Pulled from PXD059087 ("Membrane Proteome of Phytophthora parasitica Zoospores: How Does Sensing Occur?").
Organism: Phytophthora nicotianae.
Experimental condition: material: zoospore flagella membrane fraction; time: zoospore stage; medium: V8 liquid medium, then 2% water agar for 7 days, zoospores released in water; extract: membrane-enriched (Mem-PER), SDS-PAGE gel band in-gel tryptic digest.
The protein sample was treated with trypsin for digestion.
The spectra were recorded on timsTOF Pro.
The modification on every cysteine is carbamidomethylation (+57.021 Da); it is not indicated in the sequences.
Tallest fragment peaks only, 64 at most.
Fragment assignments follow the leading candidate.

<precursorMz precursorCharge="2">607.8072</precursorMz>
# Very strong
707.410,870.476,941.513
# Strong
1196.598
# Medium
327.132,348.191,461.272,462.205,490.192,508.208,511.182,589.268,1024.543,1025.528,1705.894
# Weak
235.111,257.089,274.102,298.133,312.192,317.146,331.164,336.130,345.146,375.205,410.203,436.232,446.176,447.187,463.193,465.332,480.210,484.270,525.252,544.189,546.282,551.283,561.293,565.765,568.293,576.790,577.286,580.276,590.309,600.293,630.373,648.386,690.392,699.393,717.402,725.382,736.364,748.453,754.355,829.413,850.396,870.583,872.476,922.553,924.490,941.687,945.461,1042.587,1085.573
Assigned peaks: 348.191 [y3], 461.272 [y4], 707.410 [y6], 870.476 [y7], 941.513 [y8], 274.102 [b3], 345.146 [b4], 508.208 [b5], 754.355 [b7], 331.164 [y3-NH3], 690.392 [y6-NH3], 924.490 [y8-NH3], 1024.543 [y9-H2O], 1025.528 [y9-NH3], 327.132 [b4-H2O], 490.192 [b5-H2O], 589.268 [b6-H2O], 317.146 [a4], 480.210 [a5], 235.111 [int(AY)], 375.205 [int(FIN)]
Potential peptides:
- DGTAYVFINSK 0.99
Modified residues: none
Elemental formula: C55H83N13O18
Calculated mass: 1213.5979 Da
Intensity explained: 67%
Bond coverage: 5 of 10
Source protein: 60S ribosomal protein L24 (AM587_10009833, W2L3Z9)
Protein's organism: Phytophthora nicotianae
Precursor neutral mass: 1213.600 Da
Residues whose order the peaks leave open: D1-T3, V6-F7, N9-K11